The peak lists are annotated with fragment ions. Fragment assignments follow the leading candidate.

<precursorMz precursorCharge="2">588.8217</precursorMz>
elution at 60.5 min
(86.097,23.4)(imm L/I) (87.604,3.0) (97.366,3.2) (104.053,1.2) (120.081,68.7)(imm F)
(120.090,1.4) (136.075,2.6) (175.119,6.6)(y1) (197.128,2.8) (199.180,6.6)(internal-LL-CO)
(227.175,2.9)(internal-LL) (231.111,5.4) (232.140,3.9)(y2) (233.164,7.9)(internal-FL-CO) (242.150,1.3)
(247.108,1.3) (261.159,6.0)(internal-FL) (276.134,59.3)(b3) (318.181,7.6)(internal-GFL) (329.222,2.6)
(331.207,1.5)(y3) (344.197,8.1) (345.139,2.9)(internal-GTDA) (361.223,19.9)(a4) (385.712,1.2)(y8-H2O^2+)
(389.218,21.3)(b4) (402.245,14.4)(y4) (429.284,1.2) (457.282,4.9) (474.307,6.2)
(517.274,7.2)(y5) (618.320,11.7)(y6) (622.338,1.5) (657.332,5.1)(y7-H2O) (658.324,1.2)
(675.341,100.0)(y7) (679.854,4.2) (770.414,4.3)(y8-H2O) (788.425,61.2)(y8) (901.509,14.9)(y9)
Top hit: AGFLLGTDAVGR (almost certain)
Modifications: none
Molecular formula: C52H85N15O16
Error: -0.9 ppm
Matched intensity: 90%
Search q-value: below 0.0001
From protein: Binding-protein-dependent transport systems inner membrane component (Pden_1669, A1B2M2)
Residues: 76-87
Protein's organism: Paracoccus denitrificans
Neutral mass: 1175.629 Da
Order not shown by the fragments: A1-F3

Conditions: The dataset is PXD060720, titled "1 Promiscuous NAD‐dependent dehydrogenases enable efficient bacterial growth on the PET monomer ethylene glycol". The sample is from Paracoccus denitrificans SD1. Experimental condition: material: cells. The enzyme used for digestion was trypsin. MS2 spectra: HCD, acquired on Orbitrap Exploris 480.